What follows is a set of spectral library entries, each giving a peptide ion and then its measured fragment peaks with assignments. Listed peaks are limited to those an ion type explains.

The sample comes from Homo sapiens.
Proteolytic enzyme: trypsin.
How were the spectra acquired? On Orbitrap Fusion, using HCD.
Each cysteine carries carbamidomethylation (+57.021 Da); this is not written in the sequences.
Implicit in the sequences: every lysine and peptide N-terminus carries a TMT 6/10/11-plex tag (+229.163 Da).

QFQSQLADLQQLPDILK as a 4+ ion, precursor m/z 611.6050
<pre>
1. 101.071 0.09 "imm. Q"
2. 120.081 0.05 "imm. F"
3. 185.092 0.03 "PD-CO internal"
4. 198.087 0.02 "QS-H2O internal"
5. 201.124 0.04 "DL-CO internal"
6. 213.087 0.16 "PD internal"
7. 214.155 0.03 "QL-CO internal"
8. 216.098 0.05 "QS internal"
9. 229.118 0.04 "DL internal"
10. 230.170 0.05 "cleaved tag"
11. 242.150 0.07 "QL internal"
12. 257.125 0.07 "QQ internal"
13. 300.155 0.09 "LAD internal"
14. 326.171 0.09 "LPD internal"
15. 357.177 0.04 "DLQ internal"
16. 358.229 0.12 "b1"
17. 370.209 0.05 "LQQ internal"
18. 376.276 0.36 "y1"
19. 407.765 0.14 "y5++"
20. 428.214 0.05 "QLAD internal"
21. 485.236 0.03 "DLQQ internal"
22. 489.360 0.40 "y2"
23. 505.297 0.16 "b2"
24. 602.445 0.21 "y3"
25. 633.356 0.29 "b3"
26. 702.378 0.06 "b4-H2O"
27. 717.472 0.16 "y4"
28. 720.389 0.11 "b4"
29. 796.514 0.03 "y5-H2O"
30. 814.524 1.00 "y5"
31. 820.451 0.03 "a5"
32. 830.435 0.03 "b5-H2O"
33. 831.429 0.03 "b5-NH3"
34. 848.447 0.37 "b5"
35. 927.611 0.06 "y6"
36. 961.532 0.08 "b6"
37. 1032.569 0.07 "b7"
38. 1055.667 0.03 "y7"
39. 1130.572 0.03 "b8-NH3"
40. 1147.596 0.18 "b8"
41. 1260.681 0.06 "b9"
42. 1388.743 0.02 "b10"
</pre>
Reliability: secure, 99%